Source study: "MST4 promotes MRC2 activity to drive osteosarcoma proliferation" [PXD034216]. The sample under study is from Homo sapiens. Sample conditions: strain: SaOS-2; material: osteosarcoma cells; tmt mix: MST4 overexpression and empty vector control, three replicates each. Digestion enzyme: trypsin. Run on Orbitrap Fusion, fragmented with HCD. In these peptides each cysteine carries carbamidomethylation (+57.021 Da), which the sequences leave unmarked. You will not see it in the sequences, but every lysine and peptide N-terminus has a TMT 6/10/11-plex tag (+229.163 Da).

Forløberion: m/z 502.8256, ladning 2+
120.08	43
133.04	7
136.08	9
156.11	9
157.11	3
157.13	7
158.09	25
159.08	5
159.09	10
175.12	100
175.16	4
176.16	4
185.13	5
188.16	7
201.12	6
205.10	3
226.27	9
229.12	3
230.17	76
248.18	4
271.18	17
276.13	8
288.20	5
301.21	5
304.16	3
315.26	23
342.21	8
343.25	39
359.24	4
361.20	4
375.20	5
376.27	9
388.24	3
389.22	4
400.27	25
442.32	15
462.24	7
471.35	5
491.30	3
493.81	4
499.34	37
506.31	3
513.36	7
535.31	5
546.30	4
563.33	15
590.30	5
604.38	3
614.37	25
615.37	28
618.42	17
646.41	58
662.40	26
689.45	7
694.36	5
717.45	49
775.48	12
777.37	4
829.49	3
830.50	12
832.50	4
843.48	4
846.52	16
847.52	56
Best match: LVGFALR
Confidence: 0.99
Mods: only the fixed ones
Elemental formula: C45[13C]4H82N11[15N]O10
Calculated monoisotopic mass: 1003.6381 Da
Precursor error: -1.5 ppm
Share of listed intensity explained: 65%
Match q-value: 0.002
Taxon: Homo sapiens
Fragment annotation: 120.08 [imm F], 157.11 [y1-H2O], 157.13 [AL-CO internal], 158.09 [y1-NH3], 175.12 [y1], 185.13 [AL internal], 205.10 [GF internal], 230.17 [cleaved tag], 271.18 [y2-NH3], 276.13 [GFA internal], 288.20 [y2], 304.16 [VGF internal], 315.26 [a1], 342.21 [y3-NH3], 343.25 [b1], 359.24 [y3], 375.20 [VGFA internal], 389.22 [GFAL internal], 442.32 [b2], 471.35 [a3], 499.34 [b3], 506.31 [y4], 546.30 [y5-NH3], 563.33 [y5], 618.42 [a4], 646.41 [b4], 662.40 [y6], 689.45 [a5], 717.45 [b5]